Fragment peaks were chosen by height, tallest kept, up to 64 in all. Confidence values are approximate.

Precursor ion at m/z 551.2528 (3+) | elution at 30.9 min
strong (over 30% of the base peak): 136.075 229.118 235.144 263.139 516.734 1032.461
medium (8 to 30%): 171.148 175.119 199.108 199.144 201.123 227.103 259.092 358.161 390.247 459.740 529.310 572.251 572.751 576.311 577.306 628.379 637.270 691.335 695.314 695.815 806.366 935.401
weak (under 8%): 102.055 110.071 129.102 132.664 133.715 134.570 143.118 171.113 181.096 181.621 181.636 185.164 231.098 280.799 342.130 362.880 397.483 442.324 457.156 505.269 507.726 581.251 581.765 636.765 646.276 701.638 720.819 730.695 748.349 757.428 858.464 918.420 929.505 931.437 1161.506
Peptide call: YVVEEPEDDADSKR (firm, 99%)
Elemental formula: C69H106N18O29 | Mass error: -0.4 ppm | Cleavages seen: 10 of 13 | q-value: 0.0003 | Measured neutral mass: 1650.737 Da
Annotation:
| m/z | ion |
|---|---|
| 175.119 | y1 |
| 390.247 | y3 |
| 505.269 | y4 |
| 576.311 | y5 |
| 691.335 | y6 |
| 806.366 | y7 |
| 935.401 | y8 |
| 1032.461 | y9 |
| 516.734 | y9^2 |
| 1161.506 | y10 |
| 581.251 | y10^2 |
| 695.314 | y12^2 |
| 263.139 | b2 |
| 507.726 | y9-H2O^2 |
| 572.251 | y10-H2O^2 |
| 636.765 | y11-H2O^2 |
| 637.270 | y11-NH3^2 |
| 235.144 | a2 |
| 171.148 | internal-VV-CO |
| 199.108 | internal-EP-CO |
| 199.144 | internal-VV |
| 201.123 | internal-VE-CO |
| 227.103 | internal-EP |
| 229.118 | internal-VE |
| 231.098 | internal-EE-CO |
| 259.092 | internal-EE |
| 342.130 | internal-PED |
| 358.161 | internal-VEE |
| 457.156 | internal-PEDD |
| 102.055 | immonium E |
| 136.075 | immonium Y |
| 572.751 | y10-H2O^2 M+1 |
Apparently also in the isolation window: ATATEVPSAVR, charge 2, m/z 551.30; its peaks: y5 529.310, y6 628.379, y8 858.464, y9 929.505

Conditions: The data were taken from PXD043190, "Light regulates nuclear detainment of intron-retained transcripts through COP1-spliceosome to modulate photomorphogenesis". The sample was taken from Arabidopsis thaliana. Proteins were subjected to digestion with trypsin. How were the spectra acquired? On Orbitrap Fusion, using HCD.